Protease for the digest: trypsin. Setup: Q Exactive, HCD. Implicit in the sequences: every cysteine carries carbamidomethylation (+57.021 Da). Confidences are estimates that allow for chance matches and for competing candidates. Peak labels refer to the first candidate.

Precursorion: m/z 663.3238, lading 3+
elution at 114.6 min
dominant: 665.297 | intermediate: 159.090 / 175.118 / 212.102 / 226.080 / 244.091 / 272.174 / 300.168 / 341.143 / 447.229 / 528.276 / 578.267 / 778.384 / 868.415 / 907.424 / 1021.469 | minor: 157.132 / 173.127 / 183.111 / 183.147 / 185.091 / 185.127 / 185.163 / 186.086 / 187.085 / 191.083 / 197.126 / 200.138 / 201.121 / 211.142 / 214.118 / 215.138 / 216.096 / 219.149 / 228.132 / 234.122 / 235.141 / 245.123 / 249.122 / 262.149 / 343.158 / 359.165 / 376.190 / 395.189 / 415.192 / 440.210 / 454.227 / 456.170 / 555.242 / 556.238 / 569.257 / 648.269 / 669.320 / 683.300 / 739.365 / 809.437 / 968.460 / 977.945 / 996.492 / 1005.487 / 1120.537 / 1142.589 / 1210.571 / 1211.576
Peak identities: 175.118 (y1) | 262.149 (y2) | 376.190 (y3) | 447.229 (y4) | 578.267 (y5) | 665.297 (y6) | 778.384 (y7) | 907.424 (y8) | 1021.469 (y9) | 1120.537 (y10) | 300.168 (b2) | 528.276 (b4) | 739.365 (b6) | 868.415 (b7) | 1210.571 (b10) | 245.123 (y2-NH3) | 359.165 (y3-NH3) | 648.269 (y6-NH3) | 272.174 (a2) | 173.127 (internal IS-CO) | 183.111 (internal IS-H2O) | 186.086 (internal AN) | 201.121 (internal IS) | 212.102 (internal PN) | 214.118 (internal VN) | 216.096 (internal NE-CO) | 226.080 (internal NE-H2O) | 244.091 (internal NE) | 341.143 (internal PNE) | 343.158 (internal NEV) | 415.192 (internal WLD) | 440.210 (internal LDPN) | 456.170 (internal DPNE) | 159.090 (imm W) | 1211.576 (b10 M+1)
Best candidate: IWLDPNEVNEISMANSR, probability 99%
Modified residues: none
Formula: C85H134N24O29S
Theoretical neutral mass: 1986.9469 Da
Measured neutral mass: 1986.950 Da
Order taken from the database: I1-W2, L3-D4, P5-N6